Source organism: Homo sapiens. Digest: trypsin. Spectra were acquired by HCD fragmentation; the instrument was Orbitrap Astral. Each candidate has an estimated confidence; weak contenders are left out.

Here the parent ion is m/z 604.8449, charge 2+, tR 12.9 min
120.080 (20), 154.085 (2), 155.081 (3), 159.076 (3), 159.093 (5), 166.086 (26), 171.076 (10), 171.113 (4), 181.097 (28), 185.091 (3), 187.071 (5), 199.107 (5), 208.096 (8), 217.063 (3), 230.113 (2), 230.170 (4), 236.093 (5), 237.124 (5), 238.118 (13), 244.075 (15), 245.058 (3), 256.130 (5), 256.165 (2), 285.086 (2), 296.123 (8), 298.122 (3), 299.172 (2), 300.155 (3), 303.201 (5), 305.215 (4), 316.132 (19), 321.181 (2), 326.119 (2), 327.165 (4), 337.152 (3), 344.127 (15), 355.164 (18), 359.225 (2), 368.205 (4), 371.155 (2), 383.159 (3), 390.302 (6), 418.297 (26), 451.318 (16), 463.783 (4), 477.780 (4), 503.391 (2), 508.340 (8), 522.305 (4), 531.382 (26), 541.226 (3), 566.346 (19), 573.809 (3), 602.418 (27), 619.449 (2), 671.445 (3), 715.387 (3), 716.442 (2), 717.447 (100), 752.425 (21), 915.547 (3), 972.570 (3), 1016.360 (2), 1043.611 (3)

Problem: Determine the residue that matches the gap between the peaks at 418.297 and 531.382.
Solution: Difference 113.085, in line with leucine or isoleucine (L/I) (residue mass 113.084).

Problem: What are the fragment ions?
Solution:
ion	m/z
imm F	120.08
int(TG)	159.08
y1+	166.09
int(PT-CO)	171.11
int(PT-H2O)	181.10
int(AD)	187.07
int(PT)	199.11
int(TGA)	230.11
y2+	237.12
int(PTG-H2O)	238.12
int(PTG)	256.13
int(LAD)	300.16
tag ion	305.22
int(PTGA)	327.17
int(DPTG)	371.16
a1+	390.30
b1+	418.30
a2+	503.39
b2+	531.38
b3+	602.42
b4+	717.45
b6+	915.55
b7+	972.57
b8+	1043.61

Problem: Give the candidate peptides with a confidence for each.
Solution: {"(tmtpro)-LLADPTGAF": "firm"}

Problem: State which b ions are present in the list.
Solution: b1, b2, b3, b4, b6, b7 and b8.

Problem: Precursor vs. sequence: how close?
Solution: The m/z calculates to 604.8459, so the error is -1.7 ppm.